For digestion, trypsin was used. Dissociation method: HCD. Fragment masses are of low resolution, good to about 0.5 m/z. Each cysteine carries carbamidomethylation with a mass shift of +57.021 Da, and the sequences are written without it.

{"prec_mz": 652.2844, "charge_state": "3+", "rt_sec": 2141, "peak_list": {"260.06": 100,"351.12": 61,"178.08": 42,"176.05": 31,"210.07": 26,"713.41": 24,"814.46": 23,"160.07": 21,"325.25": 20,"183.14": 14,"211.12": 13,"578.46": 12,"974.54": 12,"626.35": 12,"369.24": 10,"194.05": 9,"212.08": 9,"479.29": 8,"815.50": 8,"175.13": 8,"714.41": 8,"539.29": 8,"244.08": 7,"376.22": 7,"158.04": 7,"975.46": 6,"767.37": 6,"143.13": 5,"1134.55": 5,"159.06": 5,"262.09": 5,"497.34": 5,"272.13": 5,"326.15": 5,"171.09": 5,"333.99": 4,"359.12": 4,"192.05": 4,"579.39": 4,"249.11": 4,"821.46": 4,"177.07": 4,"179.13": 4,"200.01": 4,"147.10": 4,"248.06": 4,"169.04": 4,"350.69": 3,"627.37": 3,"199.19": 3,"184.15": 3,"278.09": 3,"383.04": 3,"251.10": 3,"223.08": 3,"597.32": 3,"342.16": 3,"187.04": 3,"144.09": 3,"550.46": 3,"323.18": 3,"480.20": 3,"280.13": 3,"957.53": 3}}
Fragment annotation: y1 at 175.13 | y3 at 376.22 | y4 at 539.29 | y5 at 626.35 | y6 at 713.41 | y7 at 814.46 | y8 at 974.54 | y9 at 1134.55 | y13²⁺ at 767.37 | b3 at 325.25 | b5 at 479.29 | b6 at 578.46 | b8 at 821.46 | a2 at 183.14 | b5 13C at 480.20 | b6 13C at 579.39 | y5 13C at 627.37 | y6 13C at 714.41 | y7 13C at 815.50 | y8 13C at 975.46
Ranking:
1. PINPGVDQCCTSSYSNR: near certain
Monoisotopic mass: 1953.8309 Da | Specificity: one end was not made by the enzyme